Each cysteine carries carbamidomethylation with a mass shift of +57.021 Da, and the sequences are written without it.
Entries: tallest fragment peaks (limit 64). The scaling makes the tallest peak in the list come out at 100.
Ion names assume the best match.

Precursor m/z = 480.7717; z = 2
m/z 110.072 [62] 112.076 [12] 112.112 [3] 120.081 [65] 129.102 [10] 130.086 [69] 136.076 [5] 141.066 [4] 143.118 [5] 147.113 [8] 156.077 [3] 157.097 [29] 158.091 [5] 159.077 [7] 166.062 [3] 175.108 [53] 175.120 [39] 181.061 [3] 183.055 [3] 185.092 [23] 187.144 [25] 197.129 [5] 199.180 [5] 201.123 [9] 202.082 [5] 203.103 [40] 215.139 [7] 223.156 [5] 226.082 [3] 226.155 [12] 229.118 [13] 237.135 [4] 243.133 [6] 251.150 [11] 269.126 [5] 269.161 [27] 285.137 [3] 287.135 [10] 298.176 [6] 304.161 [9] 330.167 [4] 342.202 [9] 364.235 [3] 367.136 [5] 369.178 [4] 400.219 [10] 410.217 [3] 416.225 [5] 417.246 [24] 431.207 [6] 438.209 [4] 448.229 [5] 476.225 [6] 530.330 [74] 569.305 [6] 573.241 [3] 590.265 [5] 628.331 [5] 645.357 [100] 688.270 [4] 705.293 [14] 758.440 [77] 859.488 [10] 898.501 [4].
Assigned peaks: y1-NH3+ 158.091 | a2+ 175.108 | y1+ 175.120 | b2-H2O+ 185.092 | internal TI-CO 187.144 | internal TI-H2O 197.129 | internal ID-CO 201.123 | b2+ 203.103 | internal TI 215.139 | internal ID 229.118 | internal LE 243.133 | y2-NH3+ 287.135 | b3-H2O+ 298.176 | y2+ 304.161 | internal TID 330.167 | internal IDI 342.202 | y3-NH3+ 400.219 | y3+ 417.246 | y4+ 530.330 | y5-NH3+ 628.331 | y5+ 645.357 | y6+ 758.440 | y7+ 859.488
Putative peptide: TTIDILER - confident, 99%
Mods: none | Theoretical neutral mass: 959.5288 Da | Intensity explained: 56% | Bond coverage: 7 of 7 | Order taken from the database: none

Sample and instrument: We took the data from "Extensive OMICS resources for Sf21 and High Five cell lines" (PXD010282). Organisms in this study: Spodoptera frugiperda and Trichoplusia ni. Sample conditions: strain: Sf21; material: cells; extract: tryptic peptides, high pH reversed-phase prefractionated; method: MaxQuant Andromeda peak list, HCD FTMS. Enzyme used for proteolysis: trypsin. The software merged each recognised isotope cluster into one peak at charge 1.